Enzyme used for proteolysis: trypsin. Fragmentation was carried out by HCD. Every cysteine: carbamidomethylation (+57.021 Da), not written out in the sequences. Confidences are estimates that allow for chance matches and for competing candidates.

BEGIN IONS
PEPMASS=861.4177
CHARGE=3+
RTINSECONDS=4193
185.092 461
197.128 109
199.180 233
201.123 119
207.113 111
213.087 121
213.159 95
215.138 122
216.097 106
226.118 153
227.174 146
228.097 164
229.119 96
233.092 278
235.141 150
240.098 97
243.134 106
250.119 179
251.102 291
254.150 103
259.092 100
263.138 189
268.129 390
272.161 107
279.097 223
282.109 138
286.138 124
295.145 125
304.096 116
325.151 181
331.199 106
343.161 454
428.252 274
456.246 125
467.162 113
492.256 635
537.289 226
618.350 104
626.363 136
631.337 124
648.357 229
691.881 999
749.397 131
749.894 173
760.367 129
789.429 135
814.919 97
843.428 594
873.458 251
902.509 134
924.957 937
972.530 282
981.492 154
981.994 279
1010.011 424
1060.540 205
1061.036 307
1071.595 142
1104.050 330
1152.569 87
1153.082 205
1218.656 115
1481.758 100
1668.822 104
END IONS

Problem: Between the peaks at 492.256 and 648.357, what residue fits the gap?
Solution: They sit 156.101 apart, and that matches arginine (R) (residue mass 156.101).

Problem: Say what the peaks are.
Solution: y4 = 492.26 | y5 = 648.36 | y10²⁺ = 618.35 | y11²⁺ = 691.88 | y12²⁺ = 749.40 | y13²⁺ = 814.92 | y14²⁺ = 843.43 | y15²⁺ = 924.96 | y16²⁺ = 981.49 | y17²⁺ = 1010.01 | y18²⁺ = 1060.54 | y19²⁺ = 1104.05 | y20²⁺ = 1152.57 | b2 = 279.10 | y5-NH3 = 631.34 | y6-NH3 = 760.37 | y7-NH3 = 873.46 | y8-NH3 = 972.53 | y9-NH3 = 1071.60 | y10-NH3 = 1218.66 | y14-NH3 = 1668.82 | a2 = 251.10 | internal PS = 185.09 | internal DP = 213.09 | internal VL = 213.16 | internal LE-CO = 215.14 | internal LE = 243.13 | internal TGI-H2O = 254.15 | internal PST-H2O = 268.13 | internal TGI = 272.16 | internal PST = 286.14 | internal FF = 295.15 | internal GMD = 304.10 | internal PSTG = 343.16 | internal PSTGI = 456.25 | internal YGMD = 467.16 | y12²⁺ iso1 = 749.89 | y16²⁺ iso1 = 981.99 | y18²⁺ iso1 = 1061.04

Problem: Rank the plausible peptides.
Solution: {"YDPSTGIYGMDFFVVLERPGYR": "99%"}